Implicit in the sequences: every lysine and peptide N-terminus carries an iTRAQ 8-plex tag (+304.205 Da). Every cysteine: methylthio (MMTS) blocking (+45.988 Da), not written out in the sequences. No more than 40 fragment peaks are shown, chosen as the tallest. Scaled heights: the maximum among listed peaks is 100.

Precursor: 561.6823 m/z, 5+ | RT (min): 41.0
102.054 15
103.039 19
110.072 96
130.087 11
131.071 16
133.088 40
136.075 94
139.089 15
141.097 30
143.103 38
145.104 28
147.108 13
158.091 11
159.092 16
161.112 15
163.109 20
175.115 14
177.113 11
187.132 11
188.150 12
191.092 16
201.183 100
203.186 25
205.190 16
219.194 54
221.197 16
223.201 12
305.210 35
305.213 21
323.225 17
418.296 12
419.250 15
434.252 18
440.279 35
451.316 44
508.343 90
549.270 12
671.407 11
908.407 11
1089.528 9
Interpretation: EDTEEHHLRDYFEQYGK
Reliability: 90%
Molecular formula: C110[13C]14H182N32[15N]2O40; Matched intensity: 38%; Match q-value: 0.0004; Residues the ladder does not order: D2-E5, H6-Q14
Assigned peaks: 451.316 is y1, 508.343 is y2, 671.407 is y3, 434.252 is b1, 908.407 is b5, 102.054 is imm. E, 110.072 is imm. H, 136.075 is imm. Y, 305.210 is whole tag

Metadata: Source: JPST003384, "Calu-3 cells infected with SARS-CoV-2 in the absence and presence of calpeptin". The sample analysed here came from Homo sapiens. The sample: strain: Calu-3; material: cells. The proteins underwent trypsin digestion. For these measurements the instrument was TripleTOF 5600.